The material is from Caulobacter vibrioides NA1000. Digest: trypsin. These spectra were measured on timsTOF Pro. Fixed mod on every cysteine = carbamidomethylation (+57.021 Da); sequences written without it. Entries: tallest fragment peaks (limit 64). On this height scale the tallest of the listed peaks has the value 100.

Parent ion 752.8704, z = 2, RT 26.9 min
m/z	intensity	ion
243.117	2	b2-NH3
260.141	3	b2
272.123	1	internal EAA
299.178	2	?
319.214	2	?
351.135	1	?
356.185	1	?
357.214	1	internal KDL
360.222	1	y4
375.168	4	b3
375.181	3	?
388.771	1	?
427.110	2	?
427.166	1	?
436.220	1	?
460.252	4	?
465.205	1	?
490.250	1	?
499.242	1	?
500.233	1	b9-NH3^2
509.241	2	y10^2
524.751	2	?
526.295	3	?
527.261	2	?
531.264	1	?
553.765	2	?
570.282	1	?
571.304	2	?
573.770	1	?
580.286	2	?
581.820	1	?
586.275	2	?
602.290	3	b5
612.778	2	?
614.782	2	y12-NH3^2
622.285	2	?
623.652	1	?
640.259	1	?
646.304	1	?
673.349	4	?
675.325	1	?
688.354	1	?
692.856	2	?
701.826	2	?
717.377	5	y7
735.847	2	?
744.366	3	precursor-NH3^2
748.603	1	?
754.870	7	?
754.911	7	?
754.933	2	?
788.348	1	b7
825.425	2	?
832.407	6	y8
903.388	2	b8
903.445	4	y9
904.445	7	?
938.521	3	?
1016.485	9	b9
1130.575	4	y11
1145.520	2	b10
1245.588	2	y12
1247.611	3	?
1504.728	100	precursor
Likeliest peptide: MKDLNAN[Deamidated]DLEAAAK - 50%; alternatively MKDLNAN[Deamidated]DIEAAAK - 50%
Measured neutral mass: 1503.726 Da